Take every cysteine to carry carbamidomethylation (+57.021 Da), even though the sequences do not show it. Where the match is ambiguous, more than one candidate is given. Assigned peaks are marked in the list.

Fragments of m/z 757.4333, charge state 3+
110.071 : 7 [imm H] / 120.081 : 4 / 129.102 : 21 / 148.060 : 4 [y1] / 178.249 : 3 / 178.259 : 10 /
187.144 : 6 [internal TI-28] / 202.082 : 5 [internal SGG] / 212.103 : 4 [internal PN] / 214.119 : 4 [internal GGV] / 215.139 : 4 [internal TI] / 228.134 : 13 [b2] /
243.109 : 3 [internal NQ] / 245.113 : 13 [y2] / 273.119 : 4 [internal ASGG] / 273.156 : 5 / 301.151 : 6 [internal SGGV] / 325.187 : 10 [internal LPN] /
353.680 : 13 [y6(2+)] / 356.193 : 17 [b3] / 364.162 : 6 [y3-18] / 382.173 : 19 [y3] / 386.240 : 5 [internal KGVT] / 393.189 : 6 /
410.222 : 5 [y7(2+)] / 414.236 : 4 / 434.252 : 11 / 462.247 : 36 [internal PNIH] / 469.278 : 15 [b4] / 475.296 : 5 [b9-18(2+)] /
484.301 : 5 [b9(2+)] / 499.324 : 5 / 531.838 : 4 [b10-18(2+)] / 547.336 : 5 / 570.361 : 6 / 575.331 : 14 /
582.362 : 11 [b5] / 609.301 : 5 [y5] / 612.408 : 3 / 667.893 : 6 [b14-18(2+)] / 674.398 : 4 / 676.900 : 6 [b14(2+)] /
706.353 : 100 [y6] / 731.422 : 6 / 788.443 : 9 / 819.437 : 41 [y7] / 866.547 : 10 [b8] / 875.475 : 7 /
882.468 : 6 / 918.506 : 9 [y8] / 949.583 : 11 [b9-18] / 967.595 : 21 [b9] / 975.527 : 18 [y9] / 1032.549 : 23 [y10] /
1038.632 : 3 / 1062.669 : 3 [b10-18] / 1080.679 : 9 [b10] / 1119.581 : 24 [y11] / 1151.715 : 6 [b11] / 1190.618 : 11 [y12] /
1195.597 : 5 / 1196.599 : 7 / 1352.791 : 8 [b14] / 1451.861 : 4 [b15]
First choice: LNQLLKGVTIASGGVLPNIHPE
Assignment confidence: confident, 99%
Mods: none; Molecular formula: C102H172N28O30; Theoretical neutral mass: 2269.2794 Da; Precursor mass error: -0.6 ppm; Cleavages seen: 17 of 21; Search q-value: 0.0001; From protein: Core histone macro-H2A.1 (MACROH2A1, O75367); Position in protein: 91-112; Taxon: Homo sapiens; Observed mass: 2269.278 Da

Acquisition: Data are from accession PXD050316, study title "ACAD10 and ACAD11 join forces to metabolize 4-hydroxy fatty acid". Taxonomy: Homo sapiens. Sample conditions: material: cell lysate affinity pull-down; extract: anti-HA pull-down. Enzymatic digestion was performed using Glu-C. Instrument = Orbitrap Fusion Lumos; fragmentation = HCD.